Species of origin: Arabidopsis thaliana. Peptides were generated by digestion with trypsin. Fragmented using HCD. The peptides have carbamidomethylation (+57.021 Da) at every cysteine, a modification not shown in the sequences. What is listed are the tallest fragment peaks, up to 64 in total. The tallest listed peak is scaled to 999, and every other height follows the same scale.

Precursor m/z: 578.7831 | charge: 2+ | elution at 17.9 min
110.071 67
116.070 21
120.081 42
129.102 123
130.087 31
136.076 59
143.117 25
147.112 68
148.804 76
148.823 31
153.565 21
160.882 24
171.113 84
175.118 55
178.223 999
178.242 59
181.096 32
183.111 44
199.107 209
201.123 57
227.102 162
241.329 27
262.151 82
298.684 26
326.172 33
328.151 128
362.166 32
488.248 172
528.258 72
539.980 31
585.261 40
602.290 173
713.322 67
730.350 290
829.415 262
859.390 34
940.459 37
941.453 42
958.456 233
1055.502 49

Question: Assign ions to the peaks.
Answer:
175.118 y1 +R
262.151 y2 +S
488.248 y4 +PE
602.290 y5 +N
730.350 y6 +Q
829.415 y7 +V
958.456 y8 +E
1055.502 y9 +P
528.258 y9 2+
199.107 b2 +TP
328.151 b3 +E
585.261 y5-NH3
713.322 y6-NH3
940.459 y8-H2O
181.096 b2-H2O
171.113 a2
227.102 internal-PE
326.172 internal-PEV

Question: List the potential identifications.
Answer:
  TPEVQNPESR (high)